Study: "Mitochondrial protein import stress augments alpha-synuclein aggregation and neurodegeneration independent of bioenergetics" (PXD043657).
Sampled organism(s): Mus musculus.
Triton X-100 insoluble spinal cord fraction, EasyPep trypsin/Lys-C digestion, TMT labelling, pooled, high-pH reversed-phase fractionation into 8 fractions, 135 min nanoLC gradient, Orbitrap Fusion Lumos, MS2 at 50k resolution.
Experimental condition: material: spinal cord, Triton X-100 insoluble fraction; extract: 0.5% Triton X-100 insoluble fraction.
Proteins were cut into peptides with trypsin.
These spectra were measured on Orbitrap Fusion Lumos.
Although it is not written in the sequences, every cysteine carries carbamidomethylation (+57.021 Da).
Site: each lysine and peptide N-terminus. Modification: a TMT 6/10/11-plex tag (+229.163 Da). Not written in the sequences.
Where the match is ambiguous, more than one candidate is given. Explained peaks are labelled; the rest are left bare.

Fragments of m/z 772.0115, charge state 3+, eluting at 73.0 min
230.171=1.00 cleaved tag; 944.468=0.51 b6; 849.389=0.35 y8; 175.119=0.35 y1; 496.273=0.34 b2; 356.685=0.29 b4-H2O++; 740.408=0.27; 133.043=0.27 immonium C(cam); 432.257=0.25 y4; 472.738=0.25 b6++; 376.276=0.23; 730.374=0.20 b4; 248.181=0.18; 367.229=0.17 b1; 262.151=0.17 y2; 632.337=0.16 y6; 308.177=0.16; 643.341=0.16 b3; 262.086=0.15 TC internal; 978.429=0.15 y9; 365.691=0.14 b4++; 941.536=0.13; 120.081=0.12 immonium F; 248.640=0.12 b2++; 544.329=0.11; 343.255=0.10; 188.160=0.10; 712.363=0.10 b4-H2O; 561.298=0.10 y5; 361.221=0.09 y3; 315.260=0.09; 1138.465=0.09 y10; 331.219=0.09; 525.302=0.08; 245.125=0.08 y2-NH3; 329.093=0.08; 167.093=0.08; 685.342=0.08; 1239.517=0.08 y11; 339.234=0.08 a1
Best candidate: HEFSVDMTCEGCAEAVSR
Est. probability: 99%
Modifications: only the fixed ones
Elemental formula: C91[13C]4H149N26[15N]O34S3
Calculated monoisotopic mass: 2313.0027 Da
Intensity explained: 76%
Cleavages seen: 15 of 17
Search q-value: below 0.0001
Observed mass: 2313.013 Da
Order taken from the database: V5-D6, G11-C12